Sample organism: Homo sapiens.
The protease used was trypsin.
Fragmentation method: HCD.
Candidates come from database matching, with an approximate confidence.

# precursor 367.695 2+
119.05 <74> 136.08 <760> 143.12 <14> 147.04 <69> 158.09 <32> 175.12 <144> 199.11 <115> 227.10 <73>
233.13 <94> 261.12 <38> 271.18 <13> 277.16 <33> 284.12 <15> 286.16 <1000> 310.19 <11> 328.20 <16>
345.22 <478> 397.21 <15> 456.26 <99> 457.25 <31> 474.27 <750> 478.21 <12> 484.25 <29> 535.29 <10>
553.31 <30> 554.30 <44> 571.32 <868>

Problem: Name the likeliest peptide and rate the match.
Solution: YPEGIR
Confidence: 0.85
Other contenders: YPEGLR (0.10)
I/L variants: identical fragment masses.

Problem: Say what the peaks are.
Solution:
- Imm-Y, 136.08
- y1-NH3, 158.09
- y1, 175.12
- int. PE-CO, 199.11
- int. PE, 227.10
- a2, 233.13
- b2, 261.12
- y2-NH3, 271.18
- y5-H2O++, 277.16
- int. PEG, 284.12
- y5++, 286.16
- y3-NH3, 328.20
- y3, 345.22
- int. PEGI, 397.21
- y4-H2O, 456.26
- y4, 474.27
- y5-H2O, 553.31
- y5-NH3, 554.30
- y5, 571.32

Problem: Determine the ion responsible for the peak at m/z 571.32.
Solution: For m/z 571.32, the assignment is y5: the last 5 residues (PEGIR), charge 1+.